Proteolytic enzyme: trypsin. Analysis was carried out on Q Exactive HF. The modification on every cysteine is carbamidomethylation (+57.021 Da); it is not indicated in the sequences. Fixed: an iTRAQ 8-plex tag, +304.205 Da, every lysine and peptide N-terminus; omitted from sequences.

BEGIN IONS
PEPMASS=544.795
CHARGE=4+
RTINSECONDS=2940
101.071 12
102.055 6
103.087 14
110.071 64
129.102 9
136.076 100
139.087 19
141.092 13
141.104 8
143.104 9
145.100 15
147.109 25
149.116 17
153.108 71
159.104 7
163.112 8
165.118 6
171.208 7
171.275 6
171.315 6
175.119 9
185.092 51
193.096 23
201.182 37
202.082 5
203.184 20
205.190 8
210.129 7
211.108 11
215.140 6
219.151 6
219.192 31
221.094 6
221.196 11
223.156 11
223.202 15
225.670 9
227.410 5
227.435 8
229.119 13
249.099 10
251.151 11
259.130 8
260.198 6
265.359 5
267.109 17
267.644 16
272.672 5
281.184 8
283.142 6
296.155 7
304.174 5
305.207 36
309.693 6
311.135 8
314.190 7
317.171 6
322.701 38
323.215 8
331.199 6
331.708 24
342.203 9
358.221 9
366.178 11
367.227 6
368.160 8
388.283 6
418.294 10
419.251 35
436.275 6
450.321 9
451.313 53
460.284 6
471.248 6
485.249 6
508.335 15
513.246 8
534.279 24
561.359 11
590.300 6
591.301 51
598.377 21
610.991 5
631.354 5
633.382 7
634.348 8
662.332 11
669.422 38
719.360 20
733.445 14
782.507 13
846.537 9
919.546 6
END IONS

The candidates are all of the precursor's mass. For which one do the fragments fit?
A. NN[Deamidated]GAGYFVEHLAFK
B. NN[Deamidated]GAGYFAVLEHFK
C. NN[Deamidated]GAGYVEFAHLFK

Answer: A

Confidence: confident, 98%
Assigned peaks:
451.313: y1
598.377: y2
669.422: y3
782.507: y4
919.546: y5
460.284: y5^2
419.251: b1
534.279: b2
591.301: b3
662.332: b4
719.360: b5
366.178: internal VEH
368.160: internal GYF
513.246: internal FVEH
102.055: E immonium
110.071: H immonium
136.076: Y immonium